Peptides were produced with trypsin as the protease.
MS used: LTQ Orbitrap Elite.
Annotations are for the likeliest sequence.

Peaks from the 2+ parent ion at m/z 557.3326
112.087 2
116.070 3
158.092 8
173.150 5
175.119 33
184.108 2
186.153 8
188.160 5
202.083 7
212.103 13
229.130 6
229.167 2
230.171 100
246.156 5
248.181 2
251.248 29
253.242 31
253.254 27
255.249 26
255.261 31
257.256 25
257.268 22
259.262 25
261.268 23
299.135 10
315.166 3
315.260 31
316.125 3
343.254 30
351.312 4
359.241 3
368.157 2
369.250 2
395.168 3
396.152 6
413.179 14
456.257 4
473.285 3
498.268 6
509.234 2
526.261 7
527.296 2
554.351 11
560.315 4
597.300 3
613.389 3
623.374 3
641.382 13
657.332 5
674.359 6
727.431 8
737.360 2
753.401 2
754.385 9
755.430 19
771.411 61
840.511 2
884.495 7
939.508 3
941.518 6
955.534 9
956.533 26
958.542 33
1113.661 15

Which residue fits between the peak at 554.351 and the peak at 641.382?
The step is 87.031; serine (S) has residue mass 87.032 and matches it.

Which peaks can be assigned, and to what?
y1 +R: 175.12
y2 +A: 246.16
y3 +L: 359.24
y4 +N: 473.29
y5 +S: 560.32
y6 +N: 674.36
y7 +P: 771.41
b1 +[TMT6plex]-L: 343.25
b3 +PN: 554.35
b4 +S: 641.38
b5 +N: 755.43
y1-NH3: 158.09
y2-NH3: 229.13
y4-NH3: 456.26
y6-NH3: 657.33
y7-H2O: 753.40
y7-NH3: 754.39
b4-H2O: 623.37
a1: 315.26
a4: 613.39
a5: 727.43
parent: 1113.66
PNS internal: 299.14
SNL internal: 315.17
NSN internal: 316.13
PNSN internal: 413.18
PNSNL internal: 526.26
PNSNLA internal: 597.30
R-NH3 immonium: 112.09
whole tag: 230.17

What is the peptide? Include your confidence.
{"[TMT6plex]-LPNSNLAR": "99%"}

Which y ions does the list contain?
y1, y2, y3, y4, y5, y6 and y7.

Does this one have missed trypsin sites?
There are none.

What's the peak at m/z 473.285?
The ion at m/z 473.285 is y4, corresponding to the last 4 residues (NLAR), charge 1+.

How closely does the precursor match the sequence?
Theoretical m/z = 557.3325, thus error = +0.1 ppm.